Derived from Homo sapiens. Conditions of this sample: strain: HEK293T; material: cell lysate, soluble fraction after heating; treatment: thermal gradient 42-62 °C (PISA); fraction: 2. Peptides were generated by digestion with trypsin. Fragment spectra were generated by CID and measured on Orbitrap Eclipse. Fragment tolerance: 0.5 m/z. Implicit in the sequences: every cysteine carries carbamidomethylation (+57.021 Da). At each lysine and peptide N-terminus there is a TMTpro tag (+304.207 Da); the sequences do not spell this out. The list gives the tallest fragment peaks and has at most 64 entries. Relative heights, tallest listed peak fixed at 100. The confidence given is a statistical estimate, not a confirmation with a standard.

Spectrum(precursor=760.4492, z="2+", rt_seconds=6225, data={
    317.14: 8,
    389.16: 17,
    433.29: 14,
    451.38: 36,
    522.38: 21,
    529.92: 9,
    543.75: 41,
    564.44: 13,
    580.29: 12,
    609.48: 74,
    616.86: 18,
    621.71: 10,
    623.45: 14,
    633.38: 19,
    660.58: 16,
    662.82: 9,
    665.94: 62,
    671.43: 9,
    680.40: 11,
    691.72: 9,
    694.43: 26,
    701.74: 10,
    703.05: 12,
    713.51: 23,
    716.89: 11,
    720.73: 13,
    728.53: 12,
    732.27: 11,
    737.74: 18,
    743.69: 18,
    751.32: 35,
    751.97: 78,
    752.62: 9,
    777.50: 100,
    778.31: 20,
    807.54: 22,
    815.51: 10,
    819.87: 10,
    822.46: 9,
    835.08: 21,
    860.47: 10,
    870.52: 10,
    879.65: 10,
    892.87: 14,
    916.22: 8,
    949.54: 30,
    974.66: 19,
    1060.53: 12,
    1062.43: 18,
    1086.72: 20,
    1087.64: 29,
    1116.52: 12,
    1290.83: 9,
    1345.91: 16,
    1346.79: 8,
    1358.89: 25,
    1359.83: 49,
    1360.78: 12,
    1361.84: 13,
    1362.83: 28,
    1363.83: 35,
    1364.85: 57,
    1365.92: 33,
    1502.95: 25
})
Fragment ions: 433.29 [b(1)], 660.58 [b(3)], 713.51 [y(6)], 751.32 [prec-18(2+)], 807.54 [b(4)], 860.47 [y(7)], 974.66 [y(8)], 1087.64 [y(9)], 1345.91 [b(9)], 1346.79 [b(9) iso1]
Peptide call: QINFPTNLIR (confident, 99%)
Modifications: only the fixed ones | Formula: C63[13C]7H115N17[15N]2O18 | Mass error: -0.3 ppm | Intensity explained: 14% | Protein's organism: Homo sapiens | Precursor neutral mass: 1518.884 Da